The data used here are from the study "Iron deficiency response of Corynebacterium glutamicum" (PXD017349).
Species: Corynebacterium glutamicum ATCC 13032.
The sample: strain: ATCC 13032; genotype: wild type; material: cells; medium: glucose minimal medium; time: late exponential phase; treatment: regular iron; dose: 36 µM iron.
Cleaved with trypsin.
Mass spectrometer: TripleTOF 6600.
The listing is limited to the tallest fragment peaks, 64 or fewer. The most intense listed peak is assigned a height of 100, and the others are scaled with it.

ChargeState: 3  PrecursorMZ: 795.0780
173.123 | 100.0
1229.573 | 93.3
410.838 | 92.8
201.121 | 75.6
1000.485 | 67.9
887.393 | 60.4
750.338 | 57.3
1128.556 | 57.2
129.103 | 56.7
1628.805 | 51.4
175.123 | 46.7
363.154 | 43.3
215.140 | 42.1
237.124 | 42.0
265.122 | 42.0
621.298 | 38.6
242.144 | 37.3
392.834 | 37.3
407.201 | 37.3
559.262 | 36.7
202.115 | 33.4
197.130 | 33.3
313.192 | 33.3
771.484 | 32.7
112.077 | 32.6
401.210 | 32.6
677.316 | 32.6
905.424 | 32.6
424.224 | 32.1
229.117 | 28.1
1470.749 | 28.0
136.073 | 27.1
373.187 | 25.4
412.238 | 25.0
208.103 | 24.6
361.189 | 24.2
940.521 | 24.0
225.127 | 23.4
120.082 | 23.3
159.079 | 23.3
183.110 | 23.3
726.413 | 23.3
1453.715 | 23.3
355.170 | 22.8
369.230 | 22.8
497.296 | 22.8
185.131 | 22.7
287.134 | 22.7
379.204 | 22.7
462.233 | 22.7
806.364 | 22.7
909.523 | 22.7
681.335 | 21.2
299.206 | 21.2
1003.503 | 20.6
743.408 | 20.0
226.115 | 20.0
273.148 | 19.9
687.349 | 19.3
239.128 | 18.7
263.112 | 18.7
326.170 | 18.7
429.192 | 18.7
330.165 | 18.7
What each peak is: y3 +MTR = 407.201 | y5 +VD = 621.298 | y6 +E = 750.338 | y7 +H = 887.393 | y8 +L = 1000.485 | y9 +Q = 1128.556 | y10 +T = 1229.573 | y12 +QL = 1470.749 | y14 +SA = 1628.805 | b2 +TV = 201.121 | b3 +E = 330.165 | b4 +A = 401.210 | y12-NH3 = 1453.715 | b2-H2O = 183.110 | internal SAQ = 287.134 | internal QLH = 379.204
Peptide candidates:
1) TVEALQISAQLTQLHEVDMTR [99%]
Chemical formula: C101H171N29O35S; Mass error: -3.8 ppm; Bond coverage: 12 of 20; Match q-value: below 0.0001; Organism: Corynebacterium glutamicum; Precursor neutral mass: 2382.212 Da